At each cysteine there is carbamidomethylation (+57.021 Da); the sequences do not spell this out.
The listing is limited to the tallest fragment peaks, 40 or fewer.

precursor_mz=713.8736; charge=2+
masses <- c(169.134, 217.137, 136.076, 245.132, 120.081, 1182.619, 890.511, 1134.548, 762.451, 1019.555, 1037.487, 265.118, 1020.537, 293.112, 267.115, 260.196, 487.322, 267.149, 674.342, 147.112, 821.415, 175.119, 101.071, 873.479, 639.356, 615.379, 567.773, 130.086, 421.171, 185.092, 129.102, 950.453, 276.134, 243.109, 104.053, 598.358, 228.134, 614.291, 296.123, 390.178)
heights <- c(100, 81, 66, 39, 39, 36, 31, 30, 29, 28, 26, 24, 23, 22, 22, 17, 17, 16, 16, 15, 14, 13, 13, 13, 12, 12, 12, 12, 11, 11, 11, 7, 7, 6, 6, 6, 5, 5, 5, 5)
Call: LMYEQFQNILK 0.99
Mods: none
Elemental formula: C66H103N15O18S
Explained intensity: 64%
Bonds covered: 8 of 10
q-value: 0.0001
Observed mass: 1425.733 Da
Assigned peaks: [(101.071, "imm(Q)"), (104.053, "imm(M)"), (120.081, "imm(F)"), (129.102, "y1-H2O"), (130.086, "y1-NH3"), (136.076, "imm(Y)"), (147.112, "y1"), (217.137, "a2"), (228.134, "int. NI"), (243.109, "int. QN"), (245.132, "b2"), (260.196, "y2"), (265.118, "int. YE-CO"), (276.134, "int. QF"), (293.112, "int. YE"), (390.178, "b3-H2O"), (421.171, "int. YEQ"), (487.322, "y4"), (598.358, "y5-NH3"), (615.379, "y5"), (762.451, "y6"), (873.479, "y7-NH3"), (890.511, "y7"), (1019.555, "y8"), (1182.619, "y9")]

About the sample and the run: The proteins were cleaved with trypsin. Spectra from Q Exactive.